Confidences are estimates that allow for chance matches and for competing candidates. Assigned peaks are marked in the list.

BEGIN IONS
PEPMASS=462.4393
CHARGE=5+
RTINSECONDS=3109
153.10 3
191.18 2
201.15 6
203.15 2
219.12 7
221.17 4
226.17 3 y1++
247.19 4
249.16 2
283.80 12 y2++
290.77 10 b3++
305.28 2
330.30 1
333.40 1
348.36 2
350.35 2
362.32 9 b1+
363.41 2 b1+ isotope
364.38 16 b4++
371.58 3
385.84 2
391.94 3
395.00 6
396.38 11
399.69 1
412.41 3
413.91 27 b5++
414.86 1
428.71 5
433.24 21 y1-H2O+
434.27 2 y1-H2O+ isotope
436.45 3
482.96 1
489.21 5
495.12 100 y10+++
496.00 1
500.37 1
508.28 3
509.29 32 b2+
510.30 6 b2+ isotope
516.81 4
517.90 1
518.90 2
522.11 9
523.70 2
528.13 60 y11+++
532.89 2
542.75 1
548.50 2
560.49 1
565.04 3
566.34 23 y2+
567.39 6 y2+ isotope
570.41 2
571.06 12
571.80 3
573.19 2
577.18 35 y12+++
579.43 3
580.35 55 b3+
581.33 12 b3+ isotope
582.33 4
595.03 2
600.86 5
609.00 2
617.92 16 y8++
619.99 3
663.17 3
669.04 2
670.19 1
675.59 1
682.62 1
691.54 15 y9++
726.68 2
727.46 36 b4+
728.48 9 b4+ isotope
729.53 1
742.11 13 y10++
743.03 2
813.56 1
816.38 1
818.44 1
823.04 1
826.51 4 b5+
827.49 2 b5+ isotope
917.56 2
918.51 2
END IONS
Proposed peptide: [+304.2054]-GFAFVTFDDHDSVDK[+304.2054] (99%)
Modifications: an iTRAQ 8-plex tag on the N-terminus and an iTRAQ 8-plex tag on K15
Elemental formula: C91[13C]14H154N24[15N]2O32
Calculated mass: 2307.1633 Da
Neutral mass: 2307.160 Da

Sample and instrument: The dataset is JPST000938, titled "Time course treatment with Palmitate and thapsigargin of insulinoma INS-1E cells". Origin (species): Rattus rattus. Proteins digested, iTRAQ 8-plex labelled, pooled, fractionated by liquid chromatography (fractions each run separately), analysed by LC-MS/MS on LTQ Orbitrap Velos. Experimental condition: material: INS-1E insulinoma cells; strain: INS-1E. Proteolysis was carried out with trypsin. Instrument: LTQ Orbitrap Velos, CID. Fragment masses are of low resolution, good to about 0.5 m/z.